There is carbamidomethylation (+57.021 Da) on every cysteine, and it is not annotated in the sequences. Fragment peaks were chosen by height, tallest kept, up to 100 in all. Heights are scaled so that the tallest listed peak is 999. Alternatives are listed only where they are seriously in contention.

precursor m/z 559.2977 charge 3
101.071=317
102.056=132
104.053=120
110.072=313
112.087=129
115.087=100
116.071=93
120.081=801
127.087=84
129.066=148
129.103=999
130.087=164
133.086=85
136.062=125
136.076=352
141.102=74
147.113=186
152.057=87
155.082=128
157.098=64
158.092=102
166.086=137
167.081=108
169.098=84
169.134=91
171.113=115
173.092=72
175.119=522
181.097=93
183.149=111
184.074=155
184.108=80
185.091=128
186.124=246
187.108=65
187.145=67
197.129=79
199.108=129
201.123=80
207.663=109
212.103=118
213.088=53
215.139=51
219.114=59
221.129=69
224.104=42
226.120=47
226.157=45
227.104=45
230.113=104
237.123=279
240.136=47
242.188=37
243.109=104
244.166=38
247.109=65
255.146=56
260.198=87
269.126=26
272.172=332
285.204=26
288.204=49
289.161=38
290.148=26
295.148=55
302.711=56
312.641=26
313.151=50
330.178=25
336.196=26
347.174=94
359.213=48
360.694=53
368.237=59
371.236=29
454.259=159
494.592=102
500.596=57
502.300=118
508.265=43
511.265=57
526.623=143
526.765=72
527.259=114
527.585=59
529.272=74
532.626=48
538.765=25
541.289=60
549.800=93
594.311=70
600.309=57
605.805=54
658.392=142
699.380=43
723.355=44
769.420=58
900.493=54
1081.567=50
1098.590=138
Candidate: GATYGKPTNQGVNQLK
Assignment confidence: very strong, 99%
PTMs: none; Mass error: +1.4 ppm; Bonds covered: 8 of 15; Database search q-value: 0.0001; Neutral mass: 1674.871 Da
Peak labels:
y1	147.113
y2	260.198
y4	502.300
y6	658.392
y8	900.493
y10	1098.590
y10(2+)	549.800
b2	129.066
b3	230.113
y1-18	129.103
y1-17	130.087
y2-18	242.188
y7-17	769.420
y10-17	1081.567
y10-17(2+)	541.289
b3-18	212.103
a2	101.071
Y immonium	136.076

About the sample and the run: The sample analysed here came from Neurospora crassa. The sample: strain: FGSC 2489; genotype: wild type; medium: Vogel's salts, pre-grown on 2% sucrose; treatment: cellobiose; dose: 0.5%; time: 2 minute; extract: IMAC phosphopeptide enrichment. Digested with trypsin. The measurements were made on Q Exactive.